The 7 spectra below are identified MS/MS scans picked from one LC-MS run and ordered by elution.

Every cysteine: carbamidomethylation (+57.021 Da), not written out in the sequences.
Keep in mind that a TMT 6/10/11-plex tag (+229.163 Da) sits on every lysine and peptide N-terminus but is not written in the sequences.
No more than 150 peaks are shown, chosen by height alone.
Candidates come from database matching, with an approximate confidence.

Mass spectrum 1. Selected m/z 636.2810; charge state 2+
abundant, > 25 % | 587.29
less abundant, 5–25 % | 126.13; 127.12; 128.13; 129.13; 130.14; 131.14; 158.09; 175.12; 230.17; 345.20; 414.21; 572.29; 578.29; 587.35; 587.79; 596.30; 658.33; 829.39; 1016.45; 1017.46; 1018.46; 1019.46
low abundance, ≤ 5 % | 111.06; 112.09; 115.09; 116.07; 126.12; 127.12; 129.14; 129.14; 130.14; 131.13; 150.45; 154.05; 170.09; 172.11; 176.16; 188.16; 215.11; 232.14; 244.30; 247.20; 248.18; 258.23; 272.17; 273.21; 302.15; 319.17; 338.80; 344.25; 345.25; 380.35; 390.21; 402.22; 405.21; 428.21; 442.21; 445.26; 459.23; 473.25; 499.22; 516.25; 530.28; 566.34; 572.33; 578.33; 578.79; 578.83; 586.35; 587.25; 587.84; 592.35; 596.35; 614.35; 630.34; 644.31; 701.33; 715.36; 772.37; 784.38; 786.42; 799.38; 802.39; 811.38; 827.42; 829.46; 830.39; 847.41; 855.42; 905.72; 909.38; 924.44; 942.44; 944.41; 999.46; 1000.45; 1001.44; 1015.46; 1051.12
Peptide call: DGAGGAGS[Phospho]ASGR
Chance of being right: 0.99
Elemental formula: C43[13C]4H80N16[15N]O22P
Precursor error: -2.5 ppm
Order not fixed by the main ion series: none
Peak annotations:
| m/z | ion |
|---|---|
| 112.09 | imm R-NH3 |
| 126.12 | reporter |
| 126.13 | reporter |
| 127.12 | reporter |
| 127.12 | reporter |
| 128.13 | reporter |
| 129.13 | reporter |
| 129.14 | reporter |
| 129.14 | reporter |
| 130.14 | reporter |
| 130.14 | reporter |
| 131.13 | reporter |
| 131.14 | reporter |
| 158.09 | y1-NH3 |
| 175.12 | y1 |
| 215.11 | y2-NH3 |
| 230.17 | tag ion |
| 232.14 | y2 |
| 302.15 | y3-NH3 |
| 319.17 | y3 |
| 345.20 | b1 |
| 390.21 | y4 |
| 402.22 | b2 |
| 445.26 | a3 |
| 459.23 | y5-H3PO4 |
| 473.25 | b3 |
| 516.25 | y6-H3PO4 |
| 530.28 | b4 |
| 587.29 | b5 |
| 630.34 | a6 |
| 644.31 | y8-H3PO4 |
| 658.33 | b6 |
| 701.33 | y9-H3PO4 |
| 715.36 | b7 |
| 772.37 | y10-H3PO4 |
| 784.38 | b8-H3PO4 |
| 829.39 | y11-H3PO4 |
| 830.39 | y11-H3PO4+i |
| 855.42 | b9-H3PO4 |
| 942.44 | b10-H3PO4 |
| 999.46 | b11-H3PO4 |

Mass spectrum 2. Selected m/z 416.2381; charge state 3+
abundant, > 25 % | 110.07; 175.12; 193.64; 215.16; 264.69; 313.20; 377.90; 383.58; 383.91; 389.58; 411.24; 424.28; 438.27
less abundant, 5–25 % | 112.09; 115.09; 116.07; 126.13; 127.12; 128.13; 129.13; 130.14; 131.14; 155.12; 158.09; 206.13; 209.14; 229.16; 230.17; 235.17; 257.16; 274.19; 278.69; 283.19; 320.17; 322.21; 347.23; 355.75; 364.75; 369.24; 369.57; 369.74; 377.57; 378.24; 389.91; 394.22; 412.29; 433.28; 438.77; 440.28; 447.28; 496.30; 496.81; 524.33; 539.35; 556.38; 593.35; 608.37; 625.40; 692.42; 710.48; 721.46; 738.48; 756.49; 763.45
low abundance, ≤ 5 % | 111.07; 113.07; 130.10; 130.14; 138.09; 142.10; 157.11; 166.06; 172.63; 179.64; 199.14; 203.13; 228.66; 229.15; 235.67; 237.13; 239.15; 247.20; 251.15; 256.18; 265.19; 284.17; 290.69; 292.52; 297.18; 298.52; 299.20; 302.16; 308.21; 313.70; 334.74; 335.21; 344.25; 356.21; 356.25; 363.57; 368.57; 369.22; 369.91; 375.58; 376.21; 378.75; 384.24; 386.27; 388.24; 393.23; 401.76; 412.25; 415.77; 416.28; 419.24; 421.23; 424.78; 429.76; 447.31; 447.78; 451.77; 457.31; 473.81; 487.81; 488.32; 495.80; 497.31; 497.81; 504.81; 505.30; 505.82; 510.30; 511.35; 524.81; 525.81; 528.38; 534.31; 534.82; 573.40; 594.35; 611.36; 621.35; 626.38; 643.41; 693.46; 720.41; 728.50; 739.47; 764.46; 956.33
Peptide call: RAVS[Phospho]IHVR
Chance of being right: 0.99
Elemental formula: C48[13C]4H93N17[15N]O15P
Precursor error: +1.2 ppm
Order not fixed by the main ion series: none
Peak annotations:
| m/z | ion |
|---|---|
| 110.07 | imm H |
| 111.07 | imm H+i |
| 112.09 | imm R-NH3 |
| 126.13 | reporter |
| 127.12 | reporter |
| 128.13 | reporter |
| 129.13 | reporter |
| 130.14 | reporter |
| 130.14 | reporter |
| 131.14 | reporter |
| 157.11 | y1-H2O |
| 158.09 | y1-NH3 |
| 175.12 | y1 |
| 193.64 | b1^2 |
| 206.13 | y3^2 |
| 209.14 | HV-CO internal |
| 229.16 | b2^2 |
| 230.17 | tag ion |
| 237.13 | HV internal |
| 251.15 | IH internal |
| 257.16 | y2-NH3 |
| 274.19 | y2 |
| 278.69 | b3^2 |
| 297.18 | y5-H3PO4^2 |
| 313.20 | b4-H3PO4^2 |
| 313.70 | b4-H3PO4^2+i |
| 369.74 | b5-H3PO4^2 |
| 383.58 | p-H3PO4^3 |
| 383.91 | p-H3PO4^3+i |
| 386.27 | b1 |
| 393.23 | y3-H2O |
| 394.22 | y3-NH3 |
| 411.24 | y3 |
| 412.25 | y3+i |
| 438.27 | b6-H3PO4^2 |
| 438.77 | b6-H3PO4^2+i |
| 440.28 | b2-NH3 |
| 457.31 | b2 |
| 487.81 | b7-H3PO4^2 |
| 524.33 | y4 |
| 528.38 | a3 |
| 539.35 | b3-NH3 |
| 556.38 | b3 |
| 593.35 | y5-H3PO4 |
| 594.35 | y5-H3PO4+i |
| 625.40 | b4-H3PO4 |
| 692.42 | y6-H3PO4 |
| 738.48 | b5-H3PO4 |
| 763.45 | y7-H3PO4 |
| 764.46 | y7-H3PO4+i |

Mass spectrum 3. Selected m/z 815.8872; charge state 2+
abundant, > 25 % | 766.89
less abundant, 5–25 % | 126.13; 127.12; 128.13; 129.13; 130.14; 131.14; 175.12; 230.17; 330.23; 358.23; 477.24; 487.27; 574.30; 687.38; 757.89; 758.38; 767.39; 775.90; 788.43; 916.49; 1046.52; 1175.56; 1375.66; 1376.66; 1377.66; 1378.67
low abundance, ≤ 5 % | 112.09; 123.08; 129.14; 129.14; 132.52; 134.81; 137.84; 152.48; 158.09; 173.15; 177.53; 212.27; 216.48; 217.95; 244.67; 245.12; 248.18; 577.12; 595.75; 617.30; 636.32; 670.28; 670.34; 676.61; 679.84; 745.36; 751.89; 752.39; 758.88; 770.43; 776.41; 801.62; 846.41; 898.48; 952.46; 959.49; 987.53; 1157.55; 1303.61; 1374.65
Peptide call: QESLTQAS[Phospho]GSASR
Chance of being right: 0.95
Elemental formula: C59[13C]4H109N19[15N]O28P
Precursor error: +2.2 ppm
Order not fixed by the main ion series: G9-S12
Peak annotations:
| m/z | ion |
|---|---|
| 112.09 | imm R-NH3 |
| 126.13 | reporter |
| 127.12 | reporter |
| 128.13 | reporter |
| 129.13 | reporter |
| 129.14 | reporter |
| 129.14 | reporter |
| 130.14 | reporter |
| 131.14 | reporter |
| 158.09 | y1-NH3 |
| 175.12 | y1 |
| 230.17 | tag ion |
| 245.12 | y2-NH3 |
| 330.23 | a1 |
| 358.23 | b1 |
| 477.24 | y5 |
| 487.27 | b2 |
| 574.30 | b3 |
| 617.30 | y7-H3PO4 |
| 687.38 | b4 |
| 745.36 | y8-H3PO4 |
| 766.89 | p-H3PO4^2 |
| 767.39 | p-H3PO4^2+i |
| 770.43 | b5-H2O |
| 788.43 | b5 |
| 846.41 | y9-H3PO4 |
| 898.48 | b6-H2O |
| 916.49 | b6 |
| 959.49 | y10-H3PO4 |
| 987.53 | b7 |
| 1046.52 | y11-H3PO4 |
| 1175.56 | y12-H3PO4 |

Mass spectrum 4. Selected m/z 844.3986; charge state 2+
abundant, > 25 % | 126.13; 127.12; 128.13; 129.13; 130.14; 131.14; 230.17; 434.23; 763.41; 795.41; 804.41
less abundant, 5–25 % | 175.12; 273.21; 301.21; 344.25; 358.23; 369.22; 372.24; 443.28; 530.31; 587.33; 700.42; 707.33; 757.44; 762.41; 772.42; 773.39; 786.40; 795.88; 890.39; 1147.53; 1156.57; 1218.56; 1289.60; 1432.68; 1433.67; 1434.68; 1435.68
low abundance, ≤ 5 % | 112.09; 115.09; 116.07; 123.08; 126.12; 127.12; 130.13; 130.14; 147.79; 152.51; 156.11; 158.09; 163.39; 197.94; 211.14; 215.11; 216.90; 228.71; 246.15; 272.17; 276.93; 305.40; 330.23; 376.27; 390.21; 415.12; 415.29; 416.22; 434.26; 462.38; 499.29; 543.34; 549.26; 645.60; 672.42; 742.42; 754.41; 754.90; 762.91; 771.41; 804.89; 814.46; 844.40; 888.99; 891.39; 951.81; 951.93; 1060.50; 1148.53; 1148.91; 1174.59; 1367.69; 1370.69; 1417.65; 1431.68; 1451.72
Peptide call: AAASGLGGS[Phospho]TGDTSAR
Chance of being right: 0.95
Elemental formula: C61[13C]4H112N20[15N]O29P
Precursor error: +2.9 ppm
Order not fixed by the main ion series: T10-G11, T13-S14
Peak annotations:
| m/z | ion |
|---|---|
| 112.09 | imm R-NH3 |
| 126.12 | reporter |
| 126.13 | reporter |
| 127.12 | reporter |
| 127.12 | reporter |
| 128.13 | reporter |
| 129.13 | reporter |
| 130.13 | reporter |
| 130.14 | reporter |
| 130.14 | reporter |
| 131.14 | reporter |
| 158.09 | y1-NH3 |
| 175.12 | y1 |
| 230.17 | tag ion |
| 246.15 | y2 |
| 273.21 | a1 |
| 301.21 | b1 |
| 344.25 | a2 |
| 372.24 | b2 |
| 415.29 | a3 |
| 416.22 | y4-H2O |
| 434.23 | y4 |
| 443.28 | b3 |
| 530.31 | b4 |
| 549.26 | y5 |
| 587.33 | b5 |
| 672.42 | a6 |
| 700.42 | b6 |
| 707.33 | y7 |
| 757.44 | b7 |
| 795.41 | p-H3PO4^2 |
| 814.46 | b8 |
| 844.40 | p^2 |
| 890.39 | y10-H3PO4 |
| 891.39 | y10-H3PO4+i |
| 1060.50 | y12-H3PO4 |
| 1147.53 | y13-H3PO4 |
| 1148.53 | y13-H3PO4+i |
| 1156.57 | b12-H3PO4 |
| 1218.56 | y14-H3PO4 |
| 1289.60 | y15-H3PO4 |

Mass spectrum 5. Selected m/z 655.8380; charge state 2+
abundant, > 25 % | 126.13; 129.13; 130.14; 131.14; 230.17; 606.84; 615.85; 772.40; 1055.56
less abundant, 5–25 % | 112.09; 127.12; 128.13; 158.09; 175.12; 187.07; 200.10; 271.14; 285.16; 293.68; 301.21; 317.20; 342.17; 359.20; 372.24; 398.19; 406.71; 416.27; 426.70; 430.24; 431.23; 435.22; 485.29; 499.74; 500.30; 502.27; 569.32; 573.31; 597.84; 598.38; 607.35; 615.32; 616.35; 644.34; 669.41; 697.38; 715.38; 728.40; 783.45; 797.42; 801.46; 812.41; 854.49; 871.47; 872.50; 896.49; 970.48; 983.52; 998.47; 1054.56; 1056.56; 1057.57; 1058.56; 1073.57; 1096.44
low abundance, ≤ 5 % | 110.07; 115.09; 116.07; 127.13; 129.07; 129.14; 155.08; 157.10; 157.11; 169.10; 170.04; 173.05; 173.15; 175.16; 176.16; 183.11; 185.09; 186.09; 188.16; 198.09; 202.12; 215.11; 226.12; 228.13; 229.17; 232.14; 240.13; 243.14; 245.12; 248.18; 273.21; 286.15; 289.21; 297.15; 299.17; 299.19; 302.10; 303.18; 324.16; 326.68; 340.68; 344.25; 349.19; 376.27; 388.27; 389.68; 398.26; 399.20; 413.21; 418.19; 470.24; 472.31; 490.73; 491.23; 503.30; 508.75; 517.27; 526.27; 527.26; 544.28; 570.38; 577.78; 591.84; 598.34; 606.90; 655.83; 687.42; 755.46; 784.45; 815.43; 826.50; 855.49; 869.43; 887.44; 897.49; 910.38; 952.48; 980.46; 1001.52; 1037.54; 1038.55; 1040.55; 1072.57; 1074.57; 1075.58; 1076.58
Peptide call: SVS[Phospho]LANAPSR
Chance of being right: 0.99
Elemental formula: C49[13C]4H93N15[15N]O20P
Precursor error: +1.5 ppm
Order not fixed by the main ion series: P8-S9
Peak annotations:
| m/z | ion |
|---|---|
| 112.09 | imm R-NH3 |
| 126.13 | reporter |
| 127.12 | reporter |
| 127.13 | reporter |
| 128.13 | reporter |
| 129.13 | reporter |
| 129.14 | reporter |
| 130.14 | reporter |
| 131.14 | reporter |
| 157.11 | y1-H2O |
| 158.09 | y1-NH3 |
| 175.12 | y1 |
| 230.17 | tag ion |
| 245.12 | y2-NH3 |
| 289.21 | a1 |
| 299.17 | LAN internal |
| 317.20 | b1 |
| 342.17 | y3-NH3 |
| 359.20 | y3 |
| 388.27 | a2 |
| 398.26 | b2-H2O |
| 413.21 | y4-NH3 |
| 416.27 | b2 |
| 430.24 | y4 |
| 485.29 | b3-H3PO4 |
| 526.27 | y5-H2O |
| 527.26 | y5-NH3 |
| 544.28 | y5 |
| 598.38 | b4-H3PO4 |
| 606.84 | p-H3PO4^2 |
| 607.35 | p-H3PO4^2+i |
| 615.32 | y6 |
| 655.83 | p^2 |
| 669.41 | b5-H3PO4 |
| 728.40 | y7 |
| 783.45 | b6-H3PO4 |
| 784.45 | b6-H3PO4+i |
| 797.42 | y8-H3PO4 |
| 854.49 | b7-H3PO4 |
| 855.49 | b7-H3PO4+i |
| 896.49 | y9-H3PO4 |
| 897.49 | y9-H3PO4+i |

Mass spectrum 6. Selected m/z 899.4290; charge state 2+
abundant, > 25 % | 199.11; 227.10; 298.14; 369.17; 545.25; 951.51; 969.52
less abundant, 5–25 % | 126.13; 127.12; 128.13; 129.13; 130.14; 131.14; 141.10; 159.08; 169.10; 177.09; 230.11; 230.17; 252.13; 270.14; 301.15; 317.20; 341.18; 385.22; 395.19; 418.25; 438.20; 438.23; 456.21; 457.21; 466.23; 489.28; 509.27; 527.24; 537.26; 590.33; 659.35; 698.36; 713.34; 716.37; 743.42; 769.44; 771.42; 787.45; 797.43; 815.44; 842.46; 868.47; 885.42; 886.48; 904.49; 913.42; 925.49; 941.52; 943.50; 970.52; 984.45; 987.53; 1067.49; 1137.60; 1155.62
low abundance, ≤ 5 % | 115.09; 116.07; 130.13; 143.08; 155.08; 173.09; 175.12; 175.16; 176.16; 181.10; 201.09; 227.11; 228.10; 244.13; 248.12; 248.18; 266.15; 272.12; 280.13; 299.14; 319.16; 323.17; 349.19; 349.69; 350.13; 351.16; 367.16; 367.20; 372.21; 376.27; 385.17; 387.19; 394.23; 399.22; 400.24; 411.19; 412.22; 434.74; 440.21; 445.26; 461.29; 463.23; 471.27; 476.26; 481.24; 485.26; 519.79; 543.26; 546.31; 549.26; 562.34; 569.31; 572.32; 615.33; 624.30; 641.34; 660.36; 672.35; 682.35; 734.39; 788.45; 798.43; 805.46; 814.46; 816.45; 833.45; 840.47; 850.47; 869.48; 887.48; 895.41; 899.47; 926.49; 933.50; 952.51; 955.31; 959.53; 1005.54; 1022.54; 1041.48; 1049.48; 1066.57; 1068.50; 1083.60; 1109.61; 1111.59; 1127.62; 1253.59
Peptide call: STATS[Phospho]GVATPAPEAASA
Chance of being right: 0.98
Elemental formula: C69[13C]4H122N18[15N]O31P
Precursor error: +2.1 ppm
Order not fixed by the main ion series: S5-V7, P10-A11, P12-E13, S16-A17
Peak annotations:
| m/z | ion |
|---|---|
| 126.13 | reporter |
| 127.12 | reporter |
| 128.13 | reporter |
| 129.13 | reporter |
| 130.13 | reporter |
| 130.14 | reporter |
| 131.14 | reporter |
| 159.08 | y2-H2O |
| 177.09 | y2 |
| 230.11 | y3-H2O |
| 230.17 | tag ion |
| 248.12 | y3 |
| 252.13 | ATP-H2O internal |
| 266.15 | PAP internal |
| 270.14 | ATP internal |
| 272.12 | EAA internal |
| 280.13 | APE-H2O internal |
| 298.14 | APE internal |
| 299.14 | APE internal+i |
| 301.15 | y4-H2O |
| 317.20 | b1 |
| 319.16 | y4 |
| 341.18 | ATPA internal |
| 367.20 | TPAP internal |
| 369.17 | APEA internal |
| 395.19 | PAPE internal |
| 400.24 | b2-H2O |
| 418.25 | b2 |
| 456.21 | PEAAS internal |
| 457.21 | PEAAS internal+i |
| 461.29 | a3 |
| 466.23 | PAPEA internal |
| 471.27 | b3-H2O |
| 489.28 | b3 |
| 527.24 | y6-H2O |
| 537.26 | PAPEAA internal |
| 545.25 | y6 |
| 562.34 | a4 |
| 572.32 | b4-H2O |
| 590.33 | b4 |
| 659.35 | b5-H3PO4 |
| 660.36 | b5-H3PO4+i |
| 713.34 | y8 |
| 716.37 | b6-H3PO4 |
| 815.44 | b7-H3PO4 |
| 816.45 | b7-H3PO4+i |
| 885.42 | y10 |
| 886.48 | b8-H3PO4 |
| 887.48 | b8-H3PO4+i |
| 895.41 | b7-H2O |
| 913.42 | b7 |
| 984.45 | b8 |
| 987.53 | b9-H3PO4 |
| 1067.49 | b9-H2O |
| 1068.50 | b9-H2O+i |
| 1155.62 | b11-H3PO4 |
| 1253.59 | b11 |

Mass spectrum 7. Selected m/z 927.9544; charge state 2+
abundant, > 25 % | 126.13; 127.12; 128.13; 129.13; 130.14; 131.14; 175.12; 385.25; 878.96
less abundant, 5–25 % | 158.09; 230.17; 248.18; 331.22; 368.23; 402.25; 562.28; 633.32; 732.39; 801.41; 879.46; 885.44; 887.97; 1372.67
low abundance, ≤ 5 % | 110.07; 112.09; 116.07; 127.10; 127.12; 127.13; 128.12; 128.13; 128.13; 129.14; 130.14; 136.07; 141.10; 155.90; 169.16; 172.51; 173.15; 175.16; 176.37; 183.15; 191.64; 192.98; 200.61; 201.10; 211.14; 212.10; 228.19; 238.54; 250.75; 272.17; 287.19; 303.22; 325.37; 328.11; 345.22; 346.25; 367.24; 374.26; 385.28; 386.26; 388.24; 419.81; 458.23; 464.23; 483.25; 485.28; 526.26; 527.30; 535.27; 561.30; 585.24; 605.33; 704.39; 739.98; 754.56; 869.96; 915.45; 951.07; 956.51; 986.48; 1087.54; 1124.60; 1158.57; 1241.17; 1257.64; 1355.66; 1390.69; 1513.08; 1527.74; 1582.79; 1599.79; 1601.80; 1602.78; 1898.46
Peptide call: TACAVS[Phospho]GGATAVDPLR
Chance of being right: 0.99
Elemental formula: C71[13C]4H129N21[15N]O28PS
Precursor error: +1.8 ppm
Order not fixed by the main ion series: G7-D13, P14-L15
Peak annotations:
| m/z | ion |
|---|---|
| 112.09 | imm R-NH3 |
| 126.13 | reporter |
| 127.12 | reporter |
| 127.12 | reporter |
| 127.13 | reporter |
| 128.12 | reporter |
| 128.13 | reporter |
| 128.13 | reporter |
| 128.13 | reporter |
| 129.13 | reporter |
| 129.14 | reporter |
| 130.14 | reporter |
| 130.14 | reporter |
| 131.14 | reporter |
| 158.09 | y1-NH3 |
| 175.12 | y1 |
| 183.15 | PL-CO internal |
| 211.14 | PL internal |
| 230.17 | tag ion |
| 303.22 | a1 |
| 331.22 | b1 |
| 367.24 | y3-H2O |
| 368.23 | y3-NH3 |
| 374.26 | a2 |
| 385.25 | y3 |
| 386.26 | y3+i |
| 402.25 | b2 |
| 483.25 | y4-NH3 |
| 562.28 | b3 |
| 605.33 | a4 |
| 633.32 | b4 |
| 704.39 | a5 |
| 732.39 | b5 |
| 801.41 | b6-H3PO4 |
| 878.96 | p-H3PO4^2 |
| 879.46 | p-H3PO4^2+i |
| 915.45 | b8-H3PO4 |
| 956.51 | y10 |
| 986.48 | b9-H3PO4 |
| 1087.54 | b10-H3PO4 |
| 1124.60 | y12-H3PO4 |
| 1158.57 | b11-H3PO4 |
| 1257.64 | b12-H3PO4 |
| 1355.66 | y14-H3PO4 |
| 1372.67 | b13-H3PO4 |

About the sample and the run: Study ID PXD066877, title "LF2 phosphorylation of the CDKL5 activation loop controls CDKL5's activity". The sample material stems from Chlamydomonas reinhardtii. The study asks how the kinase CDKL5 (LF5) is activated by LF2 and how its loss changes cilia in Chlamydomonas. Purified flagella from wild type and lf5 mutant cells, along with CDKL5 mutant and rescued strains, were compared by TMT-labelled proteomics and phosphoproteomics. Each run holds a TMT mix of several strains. Proteolytic enzyme: trypsin. The fragments were produced by HCD.